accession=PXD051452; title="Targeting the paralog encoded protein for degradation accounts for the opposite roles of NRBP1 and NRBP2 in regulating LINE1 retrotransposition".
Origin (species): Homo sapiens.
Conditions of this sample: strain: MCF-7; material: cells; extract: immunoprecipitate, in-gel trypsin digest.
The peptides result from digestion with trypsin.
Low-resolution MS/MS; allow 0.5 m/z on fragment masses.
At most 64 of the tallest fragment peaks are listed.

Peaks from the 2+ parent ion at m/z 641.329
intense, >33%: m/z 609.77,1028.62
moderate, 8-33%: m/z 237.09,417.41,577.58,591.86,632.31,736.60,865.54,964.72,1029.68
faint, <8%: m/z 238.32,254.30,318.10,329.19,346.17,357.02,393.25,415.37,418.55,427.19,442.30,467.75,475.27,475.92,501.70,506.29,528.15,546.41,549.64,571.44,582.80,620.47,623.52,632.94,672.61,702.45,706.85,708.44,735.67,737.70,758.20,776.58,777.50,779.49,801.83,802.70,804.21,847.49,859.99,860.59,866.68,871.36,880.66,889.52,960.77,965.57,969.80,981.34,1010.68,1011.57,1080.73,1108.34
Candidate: (+26)-VKYETELAM(ox)R
Reliability: less likely
Labelled peaks: 254.30 [b2] | 393.25 [y3] | 417.41 [b3] | 418.55 [b3 isotope] | 506.29 [y4] | 546.41 [b4] | 632.31 [parent-H2O++] | 736.60 [y6] | 737.70 [y6 isotope] | 776.58 [b6] | 777.50 [b6 isotope] | 847.49 [y7-H2O] | 865.54 [y7] | 866.68 [y7 isotope] | 889.52 [b7] | 1028.62 [y8] | 1029.68 [y8 isotope]